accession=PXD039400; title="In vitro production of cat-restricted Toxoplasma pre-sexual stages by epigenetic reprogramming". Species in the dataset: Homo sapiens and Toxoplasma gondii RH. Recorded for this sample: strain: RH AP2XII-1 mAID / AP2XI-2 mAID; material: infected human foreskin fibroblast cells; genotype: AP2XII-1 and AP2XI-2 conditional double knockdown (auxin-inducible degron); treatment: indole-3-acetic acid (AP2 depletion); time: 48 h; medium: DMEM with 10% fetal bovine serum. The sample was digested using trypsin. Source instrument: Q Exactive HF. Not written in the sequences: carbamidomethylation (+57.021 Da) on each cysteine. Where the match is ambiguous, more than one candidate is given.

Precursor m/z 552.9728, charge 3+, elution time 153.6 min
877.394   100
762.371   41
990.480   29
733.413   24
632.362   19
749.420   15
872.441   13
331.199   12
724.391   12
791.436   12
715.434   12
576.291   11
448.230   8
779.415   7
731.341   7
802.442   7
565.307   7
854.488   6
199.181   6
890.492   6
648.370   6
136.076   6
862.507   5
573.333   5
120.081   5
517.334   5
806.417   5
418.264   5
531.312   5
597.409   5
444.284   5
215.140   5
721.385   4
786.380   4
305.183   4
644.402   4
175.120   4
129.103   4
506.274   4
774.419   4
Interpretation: IAAQCVDALAISLPSK, probable
Monoisotopic mass: 1655.8916 Da; Bonds covered: 5 of 15; Species: Toxoplasma gondii; Precursor neutral mass: 1655.897 Da
Ion assignments: 331.199 y3, 444.284 y4, 531.312 y5, 644.402 y6, 715.434 y7, 129.103 y1-H2O